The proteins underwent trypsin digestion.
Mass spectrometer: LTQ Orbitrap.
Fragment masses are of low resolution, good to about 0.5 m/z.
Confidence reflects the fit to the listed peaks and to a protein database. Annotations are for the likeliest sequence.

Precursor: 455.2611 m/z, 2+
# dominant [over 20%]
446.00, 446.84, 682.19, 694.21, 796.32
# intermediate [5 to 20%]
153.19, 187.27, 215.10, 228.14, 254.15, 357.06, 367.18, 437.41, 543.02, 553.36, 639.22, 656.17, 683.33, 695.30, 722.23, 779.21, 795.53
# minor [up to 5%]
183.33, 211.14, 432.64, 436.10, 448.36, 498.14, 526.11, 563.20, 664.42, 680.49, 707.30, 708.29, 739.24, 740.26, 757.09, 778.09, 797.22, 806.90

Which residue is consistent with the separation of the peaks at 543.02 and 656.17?
The match is leucine or isoleucine (L/I): gap 113.15, residue mass 113.08.

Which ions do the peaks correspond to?
153.19 -> y1, 211.14 -> b2-NH3, 228.14 -> b2, 254.15 -> y2, 357.06 -> b3, 367.18 -> y3, 446.00 -> prec-H2O²⁺, 526.11 -> b4-NH3, 543.02 -> b4, 553.36 -> y4, 639.22 -> b5-NH3, 656.17 -> b5, 664.42 -> y5-H2O, 682.19 -> y5, 683.33 -> y5 13C, 739.24 -> b6-H2O, 796.32 -> y6, 797.22 -> y6 13C

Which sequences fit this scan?
#1 INEWLTK[Label:13C(6)], 99%